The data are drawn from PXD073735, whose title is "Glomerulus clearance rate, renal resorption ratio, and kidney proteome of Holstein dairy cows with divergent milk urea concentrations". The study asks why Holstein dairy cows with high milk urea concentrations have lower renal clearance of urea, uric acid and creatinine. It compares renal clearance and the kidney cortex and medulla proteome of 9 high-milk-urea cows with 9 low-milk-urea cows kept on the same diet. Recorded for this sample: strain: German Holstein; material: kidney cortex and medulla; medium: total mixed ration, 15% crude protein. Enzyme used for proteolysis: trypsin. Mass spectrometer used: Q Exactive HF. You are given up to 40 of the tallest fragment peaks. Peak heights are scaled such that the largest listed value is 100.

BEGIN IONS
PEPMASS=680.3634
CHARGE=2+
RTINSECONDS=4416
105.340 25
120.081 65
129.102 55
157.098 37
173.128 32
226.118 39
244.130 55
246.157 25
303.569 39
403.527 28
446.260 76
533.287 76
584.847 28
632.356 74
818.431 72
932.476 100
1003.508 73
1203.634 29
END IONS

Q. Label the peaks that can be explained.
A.
129.102,a2
157.098,b2
226.118,b3-H2O
244.130,b3
246.157,y2
533.287,y4
632.356,y5
818.431,y6
932.476,y7
1003.508,y8
1203.634,y10

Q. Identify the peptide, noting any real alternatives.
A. GVSLANWVC[+71.0371]LAR
Reliability: 0.99

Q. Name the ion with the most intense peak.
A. The peak at m/z 932.476 belongs to y7, i.e. the last 7 residues (NWVCLAR), charge 1+.